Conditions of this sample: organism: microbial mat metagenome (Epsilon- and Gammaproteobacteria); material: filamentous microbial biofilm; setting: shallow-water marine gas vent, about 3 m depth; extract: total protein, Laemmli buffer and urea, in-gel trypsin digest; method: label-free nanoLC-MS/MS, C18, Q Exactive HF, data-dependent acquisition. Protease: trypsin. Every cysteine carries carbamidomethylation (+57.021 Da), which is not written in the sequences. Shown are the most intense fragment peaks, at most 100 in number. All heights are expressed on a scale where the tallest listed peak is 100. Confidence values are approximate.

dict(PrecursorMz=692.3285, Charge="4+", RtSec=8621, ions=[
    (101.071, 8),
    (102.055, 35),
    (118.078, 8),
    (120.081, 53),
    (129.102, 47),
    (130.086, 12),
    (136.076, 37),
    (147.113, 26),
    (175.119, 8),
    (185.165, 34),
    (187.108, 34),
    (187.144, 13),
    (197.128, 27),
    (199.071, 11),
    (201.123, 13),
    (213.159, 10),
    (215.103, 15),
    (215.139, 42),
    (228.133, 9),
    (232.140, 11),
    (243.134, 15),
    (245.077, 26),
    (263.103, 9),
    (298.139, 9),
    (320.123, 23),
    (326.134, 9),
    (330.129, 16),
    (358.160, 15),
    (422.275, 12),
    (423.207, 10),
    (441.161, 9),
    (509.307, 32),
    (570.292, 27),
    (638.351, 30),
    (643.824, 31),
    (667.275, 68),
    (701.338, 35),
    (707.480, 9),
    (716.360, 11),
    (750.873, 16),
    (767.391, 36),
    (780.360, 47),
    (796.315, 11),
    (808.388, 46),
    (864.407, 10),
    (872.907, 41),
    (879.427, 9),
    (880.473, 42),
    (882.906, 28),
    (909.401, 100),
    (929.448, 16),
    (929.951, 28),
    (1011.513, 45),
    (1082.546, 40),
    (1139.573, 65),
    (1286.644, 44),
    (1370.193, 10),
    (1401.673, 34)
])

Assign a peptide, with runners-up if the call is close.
{"M[Oxidation]KFEDIEIEDVDFGAMLEESFKK": "confident"}

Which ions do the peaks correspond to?
  102.055 E immonium
  120.081 F immonium
  129.102 y1-H2O
  130.086 y1-NH3
  147.113 y1
  187.108 internal DV-CO
  215.103 internal DV
  215.139 internal IE-CO
  243.134 internal IE
  245.077 internal ED
  263.103 internal DF
  320.123 internal DFG
  330.129 internal DVD
  358.160 internal EDI
  422.275 y3
  423.207 b3
  509.307 y4
  570.292 y10^2
  638.351 y5
  643.824 y11^2
  667.275 b5
  701.338 y12^2
  716.360 b6-CH4SO
  750.873 y13^2
  767.391 y6
  780.360 b6
  808.388 y14^2
  872.907 y15^2
  880.473 y7
  909.401 b7
  929.448 y16^2
  929.951 y16^2 isotope
  1011.513 y8
  1082.546 y9
  1139.573 y10
  1286.644 y11
  1401.673 y12